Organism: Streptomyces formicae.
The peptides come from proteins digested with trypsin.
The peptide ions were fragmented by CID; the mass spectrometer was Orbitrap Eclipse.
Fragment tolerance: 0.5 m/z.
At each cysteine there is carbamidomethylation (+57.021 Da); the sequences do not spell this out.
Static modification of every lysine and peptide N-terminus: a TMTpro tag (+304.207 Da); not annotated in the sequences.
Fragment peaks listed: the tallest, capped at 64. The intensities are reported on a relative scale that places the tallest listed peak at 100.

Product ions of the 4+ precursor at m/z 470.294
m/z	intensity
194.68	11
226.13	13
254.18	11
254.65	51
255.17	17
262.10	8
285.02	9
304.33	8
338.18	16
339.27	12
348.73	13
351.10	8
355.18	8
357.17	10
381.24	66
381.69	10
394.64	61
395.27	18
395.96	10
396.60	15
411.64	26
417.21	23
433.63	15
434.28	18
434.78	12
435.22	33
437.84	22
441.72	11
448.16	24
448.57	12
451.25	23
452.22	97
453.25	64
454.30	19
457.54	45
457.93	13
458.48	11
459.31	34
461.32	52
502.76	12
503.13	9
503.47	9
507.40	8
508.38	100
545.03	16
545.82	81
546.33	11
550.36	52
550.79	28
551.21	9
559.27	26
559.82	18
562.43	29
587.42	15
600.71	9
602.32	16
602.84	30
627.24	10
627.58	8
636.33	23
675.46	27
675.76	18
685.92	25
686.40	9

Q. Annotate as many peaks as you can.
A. 451.25: y1 +K | 508.38: y2 +G | 254.65: y2^2 | 381.24: y5^2 +PGV | 437.84: y6^2 +L | 545.82: y8^2 +ES | 602.32: y9^2 +L | 562.43: b3 +VSA | 675.46: b4 +L | 459.31: b6^2 +LE | 550.36: b8-H2O^2 | 627.58: b10-H2O^2

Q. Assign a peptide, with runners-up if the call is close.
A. VSALLESLPGVGK
Match confidence: 99%

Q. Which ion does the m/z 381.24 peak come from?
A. At m/z 381.24 the ion is y5^2, which denotes the last 5 residues (PGVGK), charge 2+.